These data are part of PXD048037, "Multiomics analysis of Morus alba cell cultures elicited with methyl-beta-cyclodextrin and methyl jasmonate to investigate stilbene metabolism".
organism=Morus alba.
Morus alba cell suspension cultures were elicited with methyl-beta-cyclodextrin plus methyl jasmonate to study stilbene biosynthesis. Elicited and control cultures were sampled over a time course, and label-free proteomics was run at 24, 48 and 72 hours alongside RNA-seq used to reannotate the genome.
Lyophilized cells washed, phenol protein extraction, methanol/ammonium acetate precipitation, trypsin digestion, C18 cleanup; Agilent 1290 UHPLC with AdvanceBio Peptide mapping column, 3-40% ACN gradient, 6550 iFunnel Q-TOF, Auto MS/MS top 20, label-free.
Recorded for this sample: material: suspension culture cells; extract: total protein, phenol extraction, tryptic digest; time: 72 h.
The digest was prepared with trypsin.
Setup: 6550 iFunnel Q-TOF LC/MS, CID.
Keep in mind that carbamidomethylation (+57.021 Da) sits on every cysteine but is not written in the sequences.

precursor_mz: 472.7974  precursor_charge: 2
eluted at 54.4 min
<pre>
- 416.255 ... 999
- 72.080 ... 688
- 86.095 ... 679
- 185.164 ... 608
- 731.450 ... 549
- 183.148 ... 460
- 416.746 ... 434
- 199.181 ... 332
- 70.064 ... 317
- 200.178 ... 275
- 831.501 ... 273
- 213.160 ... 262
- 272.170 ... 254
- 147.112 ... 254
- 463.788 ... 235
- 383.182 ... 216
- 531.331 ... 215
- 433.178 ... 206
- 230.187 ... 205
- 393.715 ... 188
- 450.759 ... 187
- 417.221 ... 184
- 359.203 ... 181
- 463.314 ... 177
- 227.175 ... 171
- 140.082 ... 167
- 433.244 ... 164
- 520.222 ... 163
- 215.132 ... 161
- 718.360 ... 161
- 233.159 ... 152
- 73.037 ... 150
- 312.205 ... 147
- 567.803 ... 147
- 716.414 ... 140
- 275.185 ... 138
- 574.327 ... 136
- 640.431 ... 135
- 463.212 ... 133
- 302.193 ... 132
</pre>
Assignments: [(70.06, "imm(P)"), (86.10, "imm(L/I)"), (147.11, "y(1)+"), (183.15, "a(2)+"), (416.26, "y(7)++"), (463.79, "precursor-H2O++"), (831.50, "y(7)+")]
Proposed sequence: IPLITPYK - about even
Neutral mass: 943.580 Da